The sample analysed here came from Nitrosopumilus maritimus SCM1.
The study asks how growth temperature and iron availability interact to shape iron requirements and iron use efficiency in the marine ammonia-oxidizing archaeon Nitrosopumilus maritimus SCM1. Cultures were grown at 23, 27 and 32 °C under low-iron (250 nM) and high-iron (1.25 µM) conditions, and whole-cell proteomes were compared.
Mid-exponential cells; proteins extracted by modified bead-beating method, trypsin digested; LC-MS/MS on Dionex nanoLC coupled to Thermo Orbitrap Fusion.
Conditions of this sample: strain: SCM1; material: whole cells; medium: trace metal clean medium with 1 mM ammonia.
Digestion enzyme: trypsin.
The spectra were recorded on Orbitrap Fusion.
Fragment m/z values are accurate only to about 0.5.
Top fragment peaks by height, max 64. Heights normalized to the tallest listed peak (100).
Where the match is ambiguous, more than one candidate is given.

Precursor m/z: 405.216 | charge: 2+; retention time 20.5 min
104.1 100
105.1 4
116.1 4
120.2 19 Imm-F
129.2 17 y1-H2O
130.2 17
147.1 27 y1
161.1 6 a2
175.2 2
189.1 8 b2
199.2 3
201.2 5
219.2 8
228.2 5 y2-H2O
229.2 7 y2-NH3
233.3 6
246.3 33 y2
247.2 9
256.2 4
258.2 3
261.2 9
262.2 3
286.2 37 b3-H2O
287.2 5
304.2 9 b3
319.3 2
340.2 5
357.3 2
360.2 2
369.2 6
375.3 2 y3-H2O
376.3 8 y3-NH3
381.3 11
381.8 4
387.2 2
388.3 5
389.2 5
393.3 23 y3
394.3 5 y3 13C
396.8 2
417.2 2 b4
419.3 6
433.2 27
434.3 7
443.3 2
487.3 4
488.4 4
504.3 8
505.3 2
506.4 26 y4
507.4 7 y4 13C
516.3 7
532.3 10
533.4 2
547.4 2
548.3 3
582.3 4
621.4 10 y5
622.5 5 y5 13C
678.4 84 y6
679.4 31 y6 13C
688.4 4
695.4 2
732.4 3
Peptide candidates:
1. MGDIFVK (99%)
Matched intensity: 53%; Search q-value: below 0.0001; Protein match: Periplasmic solute binding protein (Nmar_0328, A9A440); Position in protein: 111-117; Organism: Nitrosopumilus maritimus